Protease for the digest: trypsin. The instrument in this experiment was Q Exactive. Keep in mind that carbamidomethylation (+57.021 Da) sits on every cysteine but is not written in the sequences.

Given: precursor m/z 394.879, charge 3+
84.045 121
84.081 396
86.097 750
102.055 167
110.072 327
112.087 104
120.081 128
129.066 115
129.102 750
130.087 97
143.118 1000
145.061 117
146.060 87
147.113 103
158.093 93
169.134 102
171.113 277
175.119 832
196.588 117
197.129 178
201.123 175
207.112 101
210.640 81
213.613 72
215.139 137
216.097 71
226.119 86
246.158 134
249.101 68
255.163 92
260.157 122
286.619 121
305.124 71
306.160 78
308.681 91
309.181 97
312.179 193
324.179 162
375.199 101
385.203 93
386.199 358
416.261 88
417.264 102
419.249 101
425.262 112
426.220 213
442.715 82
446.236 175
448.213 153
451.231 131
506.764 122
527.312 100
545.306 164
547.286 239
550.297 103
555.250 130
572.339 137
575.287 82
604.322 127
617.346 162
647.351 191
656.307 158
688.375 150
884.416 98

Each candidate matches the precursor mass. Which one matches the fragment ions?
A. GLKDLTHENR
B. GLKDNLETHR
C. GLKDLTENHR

C, GLKDLTENHR.

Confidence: secure, 99%
Labelled peaks: imm. E-H2O = 84.045, imm. K-NH3 = 84.081, imm. L/I = 86.097, imm. E = 102.055, imm. H = 110.072, imm. R-NH3 = 112.087, a2 = 143.118, y1-NH3 = 158.093, b2 = 171.113, y1 = 175.119, y3^2+ = 213.613, y2 = 312.179, y6^2+ = 385.203, y3 = 426.220, y7^2+ = 442.715, y8^2+ = 506.764, b5 = 527.312, y5 = 656.307, y7 = 884.416